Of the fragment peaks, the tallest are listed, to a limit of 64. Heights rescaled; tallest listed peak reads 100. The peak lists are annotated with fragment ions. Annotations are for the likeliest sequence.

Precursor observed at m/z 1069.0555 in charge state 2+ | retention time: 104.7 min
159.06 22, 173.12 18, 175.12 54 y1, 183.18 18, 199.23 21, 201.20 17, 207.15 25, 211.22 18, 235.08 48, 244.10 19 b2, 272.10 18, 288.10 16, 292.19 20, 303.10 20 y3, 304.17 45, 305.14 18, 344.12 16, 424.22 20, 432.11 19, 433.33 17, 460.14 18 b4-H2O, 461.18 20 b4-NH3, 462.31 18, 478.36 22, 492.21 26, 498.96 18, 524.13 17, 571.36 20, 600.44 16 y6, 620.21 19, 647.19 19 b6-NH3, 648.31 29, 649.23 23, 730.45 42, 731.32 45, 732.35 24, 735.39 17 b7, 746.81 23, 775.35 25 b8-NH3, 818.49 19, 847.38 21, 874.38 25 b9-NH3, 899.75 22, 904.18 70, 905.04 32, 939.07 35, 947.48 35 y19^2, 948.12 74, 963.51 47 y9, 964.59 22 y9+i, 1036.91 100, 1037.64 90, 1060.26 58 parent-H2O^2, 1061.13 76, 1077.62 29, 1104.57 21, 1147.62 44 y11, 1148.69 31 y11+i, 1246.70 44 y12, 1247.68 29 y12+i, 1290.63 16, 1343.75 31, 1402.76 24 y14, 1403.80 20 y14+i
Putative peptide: QDPHGEAGVVAIFSEALLAGR
Assignment confidence: confident
Competing matches: n/a
Mods: none
Formula: C94H149N27O30
Share of listed intensity explained: 30%
Cleavages seen: 8 of 20
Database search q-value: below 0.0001
Protein's organism: Mycolicibacterium smegmatis
Residues the ladder does not order: Q1-D2, P3-A7, G8-V9, A11-I12, F13-E15, A16-L18, A19-G20

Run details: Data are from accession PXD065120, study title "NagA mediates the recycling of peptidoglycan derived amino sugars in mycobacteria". Species: Mycolicibacterium smegmatis. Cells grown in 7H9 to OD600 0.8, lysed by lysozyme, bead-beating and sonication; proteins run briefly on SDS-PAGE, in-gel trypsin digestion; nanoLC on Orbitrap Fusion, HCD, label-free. Recorded for this sample: material: whole cells; medium: Middlebrook 7H9; time: mid-exponential phase (OD600 0.8); genotype: nagA deletion mutant. Proteolysis: trypsin. Spectra from Orbitrap Fusion. Fragment tolerance: 0.5 m/z.